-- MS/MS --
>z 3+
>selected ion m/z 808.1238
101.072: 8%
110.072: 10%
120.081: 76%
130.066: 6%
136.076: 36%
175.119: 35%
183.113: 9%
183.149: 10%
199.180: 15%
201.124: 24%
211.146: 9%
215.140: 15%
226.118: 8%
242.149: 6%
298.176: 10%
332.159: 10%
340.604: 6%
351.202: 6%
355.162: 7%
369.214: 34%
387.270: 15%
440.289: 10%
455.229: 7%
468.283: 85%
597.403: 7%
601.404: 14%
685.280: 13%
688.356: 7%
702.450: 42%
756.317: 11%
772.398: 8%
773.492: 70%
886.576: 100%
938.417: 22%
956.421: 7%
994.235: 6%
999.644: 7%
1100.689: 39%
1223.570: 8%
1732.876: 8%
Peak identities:
y1 +R: 175.12
y3 +VL: 387.27
y5 +TL: 601.40
y6 +T: 702.45
y7 +A: 773.49
y8 +I: 886.58
y9 +I: 999.64
y10 +T: 1100.69
b2 +PL: 211.15
b3 +S: 298.18
b4 +A: 369.21
b5 +V: 468.28
b12: 1223.57
b4-H2O: 351.20
a2: 183.15
a5: 440.29
LS-H2O internal: 183.11
LS internal: 201.12
TI internal: 215.14
PQ internal: 226.12
PQE internal: 355.16
PQESQD internal: 685.28
immonium Q: 101.07
Candidate: PLSAVPQESQDAVTIIATTLVLR
P(correct): 99%
Runners-up: none found
PTMs: none; Chemical formula: C107H184N28O35; Share of listed intensity explained: 70%; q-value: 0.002; Source protein: Phosphatidylinositol 4-phosphate 5-kinase (Tb07.21H15.560, Q57XR1); Measured neutral mass: 2421.350 Da

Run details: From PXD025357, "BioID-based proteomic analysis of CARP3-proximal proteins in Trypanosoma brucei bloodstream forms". Sample source (organism): Trypanosoma brucei. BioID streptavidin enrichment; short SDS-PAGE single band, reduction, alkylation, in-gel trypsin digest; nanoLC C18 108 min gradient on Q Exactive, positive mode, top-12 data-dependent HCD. Sample conditions: material: cells; time: bloodstream form. Digestion of the proteins employed trypsin. Instrument: Q Exactive. Peaks come from MaxQuant's processed lists, in which most multiply charged fragments are given as 1+.